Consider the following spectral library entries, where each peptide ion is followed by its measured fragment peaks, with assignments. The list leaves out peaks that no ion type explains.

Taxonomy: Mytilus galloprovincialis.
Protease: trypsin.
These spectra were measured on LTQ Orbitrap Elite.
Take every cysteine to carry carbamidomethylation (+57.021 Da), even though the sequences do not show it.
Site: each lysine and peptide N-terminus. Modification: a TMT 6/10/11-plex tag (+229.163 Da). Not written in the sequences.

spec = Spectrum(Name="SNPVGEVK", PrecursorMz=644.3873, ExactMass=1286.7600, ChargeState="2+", mz_values=[230.17,317.20,376.28,403.25,431.25,475.34,477.28,528.30,599.38,627.37,661.41,760.48,785.44,813.43,857.53], intensity_values=[9999,2793,4031,2672,5522,1301,773,1219,2156,969,5314,1522,1291,3118,7666], annotation=["tag ion","b1","y1","a2","b2","y2","y7-18(2+)","b3","a4","b4","y4","y5","a6","b6","y6"])
Chance of being right: 99%

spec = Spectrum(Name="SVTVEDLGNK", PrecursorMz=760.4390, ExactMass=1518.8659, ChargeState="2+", mz_values=[230.17,289.21,317.20,376.27,388.28,416.27,473.29,489.32,490.32,499.31,517.32,547.34,588.39,616.39,660.42,745.43,775.45,860.46,904.49,973.54,1003.56,1030.56,1104.61,1144.61], intensity_values=[9999,566,4297,2156,1671,2202,908,440,1249,347,3233,1860,999,1049,3561,1993,1426,6743,1695,1005,1372,512,2197,601], annotation=["tag ion","a1","b1","y1","a2","b2","y2-17","a3","y2","b3-18","b3","y3","a4","b4","y4","b5","y5","b6","y6","b7","y7","b8","y8","b9"])
Chance of being right: 99%

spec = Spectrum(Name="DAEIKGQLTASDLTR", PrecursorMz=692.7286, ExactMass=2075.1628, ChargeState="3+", mz_values=[175.12,230.17,259.14,345.20,389.25,416.23,517.28,545.28,630.37,658.36,662.34,763.39,876.48,1004.53,1061.56,1418.80,1687.92], intensity_values=[4130,9999,779,1832,4948,599,1157,3588,549,1027,762,1293,994,541,3495,873,1476], annotation=["y1","tag ion","y2-17","b1","y3","b2","a3","b3","a4","b4","y6","y7","y8","y9","y10","y11","b12"])
Chance of being right: 99%

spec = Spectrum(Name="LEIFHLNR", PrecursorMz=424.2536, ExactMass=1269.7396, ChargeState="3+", mz_values=[102.06,110.07,120.08,158.09,175.12,223.16,230.17,251.15,272.14,289.16,315.26,343.25,385.22,402.25,444.30,472.30,522.28,539.31,557.39,585.38,686.37,732.45], intensity_values=[731,7031,6469,576,1993,810,1662,492,567,502,948,2390,763,3027,1794,9999,1238,4055,1559,2649,2070,1595], annotation=["imm(E)","imm(H)","imm(F)","y1-17","y1","int. HL-28","tag ion","int. HL","y2-17","y2","a1","b1","y3-17","y3","a2","b2","y4-17","y4","a3","b3","y5","b4"])
Chance of being right: 99%